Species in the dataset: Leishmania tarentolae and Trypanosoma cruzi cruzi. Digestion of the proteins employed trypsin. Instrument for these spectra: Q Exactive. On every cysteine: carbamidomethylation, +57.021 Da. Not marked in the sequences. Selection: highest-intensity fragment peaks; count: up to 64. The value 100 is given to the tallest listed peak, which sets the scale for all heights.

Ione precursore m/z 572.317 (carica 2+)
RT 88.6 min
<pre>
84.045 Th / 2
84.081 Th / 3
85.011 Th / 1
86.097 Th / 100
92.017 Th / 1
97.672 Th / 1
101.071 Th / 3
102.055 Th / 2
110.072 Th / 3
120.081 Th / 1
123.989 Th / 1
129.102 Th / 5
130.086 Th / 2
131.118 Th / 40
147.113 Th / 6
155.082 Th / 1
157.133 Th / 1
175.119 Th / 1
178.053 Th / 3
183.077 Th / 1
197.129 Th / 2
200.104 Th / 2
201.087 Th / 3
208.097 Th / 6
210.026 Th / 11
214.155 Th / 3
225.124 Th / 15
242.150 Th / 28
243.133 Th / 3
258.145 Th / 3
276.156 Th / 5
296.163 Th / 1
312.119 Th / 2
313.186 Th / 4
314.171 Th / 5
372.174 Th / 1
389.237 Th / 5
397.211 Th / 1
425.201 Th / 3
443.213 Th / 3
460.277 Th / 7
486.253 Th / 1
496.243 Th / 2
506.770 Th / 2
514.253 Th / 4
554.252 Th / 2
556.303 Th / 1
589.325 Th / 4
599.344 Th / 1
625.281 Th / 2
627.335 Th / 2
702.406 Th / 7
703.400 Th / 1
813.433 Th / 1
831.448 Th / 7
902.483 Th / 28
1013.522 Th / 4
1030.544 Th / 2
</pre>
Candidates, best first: {"LQAELEALEK": "almost certain, 99%"}
Matched intensity: 74% | Protein: Uncharacterized protein (LtaPh_1513400, A0A640KIL4) | Taxon: Leishmania tarentolae
Annotation:
<pre>
84.045 Th / 2 "immonium E-H2O"
84.081 Th / 3 "immonium K-NH3"
85.011 Th / 1 "?"
86.097 Th / 100 "immonium L/I"
92.017 Th / 1 "?"
97.672 Th / 1 "?"
101.071 Th / 3 "immonium Q"
102.055 Th / 2 "immonium E"
110.072 Th / 3 "?"
120.081 Th / 1 "?"
123.989 Th / 1 "?"
129.102 Th / 5 "y1-H2O"
130.086 Th / 2 "y1-NH3"
131.118 Th / 40 "?"
147.113 Th / 6 "y1"
155.082 Th / 1 "?"
157.133 Th / 1 "?"
175.119 Th / 1 "?"
178.053 Th / 3 "?"
183.077 Th / 1 "AE-H2O internal"
197.129 Th / 2 "?"
200.104 Th / 2 "QA internal"
201.087 Th / 3 "AE internal"
208.097 Th / 6 "?"
210.026 Th / 11 "?"
214.155 Th / 3 "a2"
225.124 Th / 15 "b2-NH3"
242.150 Th / 28 "b2"
243.133 Th / 3 "EL internal"
258.145 Th / 3 "y2-H2O"
276.156 Th / 5 "y2"
296.163 Th / 1 "b3-NH3"
312.119 Th / 2 "?"
313.186 Th / 4 "b3"
314.171 Th / 5 "AEL internal"
372.174 Th / 1 "ELE internal"
389.237 Th / 5 "y3"
397.211 Th / 1 "?"
425.201 Th / 3 "b4-NH3"
443.213 Th / 3 "AELE internal"
460.277 Th / 7 "y4"
486.253 Th / 1 "?"
496.243 Th / 2 "?"
506.770 Th / 2 "y9-H2O++"
514.253 Th / 4 "?"
554.252 Th / 2 "?"
556.303 Th / 1 "?"
589.325 Th / 4 "y5"
599.344 Th / 1 "?"
625.281 Th / 2 "?"
627.335 Th / 2 "?"
702.406 Th / 7 "y6"
703.400 Th / 1 "?"
813.433 Th / 1 "y7-H2O"
831.448 Th / 7 "y7"
902.483 Th / 28 "y8"
1013.522 Th / 4 "y9-NH3"
1030.544 Th / 2 "y9"
</pre>